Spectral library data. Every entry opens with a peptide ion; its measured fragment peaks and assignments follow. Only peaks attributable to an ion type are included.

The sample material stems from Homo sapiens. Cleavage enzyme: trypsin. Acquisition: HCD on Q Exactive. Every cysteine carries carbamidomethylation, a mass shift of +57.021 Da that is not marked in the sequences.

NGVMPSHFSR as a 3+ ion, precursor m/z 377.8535
(87.056 40) "a1"
(104.054 100) "Imm-M"
(110.072 51) "Imm-H"
(120.081 9) "Imm-F"
(129.103 18) "int. GV-CO"
(144.077 15) "a2"
(157.098 18) "int. GV"
(172.072 19) "b2"
(175.119 25) "y1"
(185.093 8) "int. PS"
(225.099 14) "int. SH"
(262.152 17) "y2"
(273.643 52) "y4(2+)"
(285.135 7) "int. HF"
(308.155 7) "y5-H2O(2+)"
(317.160 30) "y5(2+)"
(322.152 9) "int. PSH"
(356.681 8) "y6-H2O(2+)"
(365.686 58) "y6(2+)"
(409.221 54) "y3"
(431.207 8) "y7(2+)"
(546.280 38) "y4"
(633.312 61) "y5"
(730.365 55) "y6"
Reliability: 0.99

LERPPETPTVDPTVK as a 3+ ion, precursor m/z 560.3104
(129.103 100) "y1-H2O"
(130.086 35) "y1-NH3"
(147.113 52) "y1"
(215.139 16) "a2"
(246.181 12) "y2"
(399.236 27) "b3"
(444.282 80) "y4"
(694.391 20) "a6"
(722.386 29) "b6"
(759.425 22) "y7"
(795.442 16) "a7"
(805.427 16) "b7-H2O"
(823.436 15) "b7"
(856.471 17) "y8"
Reliability: 0.99